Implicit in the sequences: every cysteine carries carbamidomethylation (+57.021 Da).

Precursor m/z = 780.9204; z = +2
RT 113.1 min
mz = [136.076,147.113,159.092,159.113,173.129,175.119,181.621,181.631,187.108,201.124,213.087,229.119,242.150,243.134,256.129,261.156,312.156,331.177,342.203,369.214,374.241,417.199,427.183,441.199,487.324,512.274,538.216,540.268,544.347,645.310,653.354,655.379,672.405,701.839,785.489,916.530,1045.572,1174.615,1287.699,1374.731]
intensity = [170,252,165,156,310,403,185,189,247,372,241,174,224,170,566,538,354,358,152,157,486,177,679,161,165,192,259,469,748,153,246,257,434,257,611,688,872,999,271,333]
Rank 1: VSSLEEMLQGLLNK
Estimated confidence: 99%
Close rivals: none in contention
Explained intensity: 66% | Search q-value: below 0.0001 | Protein's organism: Cricetulus griseus | Measured neutral mass: 1559.826 Da | Residues the ladder does not order: V1-S2
What each peak is:
147.113: y1
261.156: y2
374.241: y3
487.324: y4
544.347: y5
672.405: y6
785.489: y7
916.530: y8
1045.572: y9
1174.615: y10
1287.699: y11
1374.731: y12
187.108: b2
645.310: b6
655.379: y6-NH3
256.129: b3-H2O
369.214: b4-H2O
159.113: a2
173.129: int. SL-CO
201.124: int. SL
242.150: int. LQ
243.134: int. LE
417.199: int. SSLE

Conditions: Taxon: Cricetulus griseus. A non-antibody-producing CHO-K1GS cell line was grown in shake flasks to compare the proteome of exponential and stationary growth phases. Cells were harvested at 96 h (exponential, n = 4 flasks) and at 168 h (stationary, n = 4 flasks) after seeding. Experimental condition: strain: CHO-K1GS (non-antibody producing); material: cell pellet; medium: CD FortiCHO with 4 mM L-glutamine; treatment: cycloheximide before harvest; dose: 100 µg/ml for 5 min; time: 96 h (exponential phase). Enzyme used for proteolysis: trypsin. The measurements used Orbitrap Eclipse as the mass spectrometer and HCD for fragmentation.